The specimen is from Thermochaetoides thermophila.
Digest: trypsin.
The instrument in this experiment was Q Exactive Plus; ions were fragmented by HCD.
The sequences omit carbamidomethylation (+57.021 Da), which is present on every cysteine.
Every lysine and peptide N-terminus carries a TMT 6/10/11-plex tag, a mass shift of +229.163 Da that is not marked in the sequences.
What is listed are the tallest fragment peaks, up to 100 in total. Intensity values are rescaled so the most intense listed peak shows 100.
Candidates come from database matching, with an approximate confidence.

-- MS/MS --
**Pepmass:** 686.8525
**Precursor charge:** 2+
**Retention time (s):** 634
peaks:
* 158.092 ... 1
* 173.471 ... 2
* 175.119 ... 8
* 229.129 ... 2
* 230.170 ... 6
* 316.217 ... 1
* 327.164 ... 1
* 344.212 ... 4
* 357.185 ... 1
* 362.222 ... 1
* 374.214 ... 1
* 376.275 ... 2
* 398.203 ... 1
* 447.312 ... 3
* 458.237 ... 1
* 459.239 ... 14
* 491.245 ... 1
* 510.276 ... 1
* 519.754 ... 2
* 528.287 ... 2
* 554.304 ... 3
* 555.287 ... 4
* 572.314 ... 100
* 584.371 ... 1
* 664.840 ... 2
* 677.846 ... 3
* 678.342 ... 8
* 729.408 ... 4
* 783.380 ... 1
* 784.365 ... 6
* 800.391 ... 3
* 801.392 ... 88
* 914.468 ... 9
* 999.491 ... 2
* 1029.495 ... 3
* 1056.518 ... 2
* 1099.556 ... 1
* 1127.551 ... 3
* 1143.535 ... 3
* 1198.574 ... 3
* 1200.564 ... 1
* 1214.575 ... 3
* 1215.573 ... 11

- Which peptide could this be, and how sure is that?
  {"NDLNDPTGAAR": 0.85, "NDNLDPTGAAR": 0.10}

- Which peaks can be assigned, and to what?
  158.092  y1-NH3
175.119  y1
229.129  y2-NH3
230.170  cleaved tag
316.217  a1
327.164  internal PTGA
344.212  b1
357.185  y4-NH3
374.214  y4
398.203  internal PTGAA
458.237  y5-NH3
459.239  b2
677.846  parent-H2O++
678.342  parent-NH3++
783.380  b5-H2O
784.365  b5-NH3
801.392  b5
914.468  y9
999.491  b7
1029.495  y10
1056.518  b8
1099.556  a9
1127.551  b9

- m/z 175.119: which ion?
  m/z 175.119, ion y1, the last residue (R), charge 1+.

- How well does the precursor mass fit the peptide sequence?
  Against the calculated m/z of 686.8545, the error is -3.0 ppm.

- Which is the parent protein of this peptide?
  mRNA 3'-end-processing protein RNA14 (CTHT_0016880, G0S2D8, Chaetomium thermophilum), residues 256 to 266.

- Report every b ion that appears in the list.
  b1, b2, b5, b7, b8 and b9.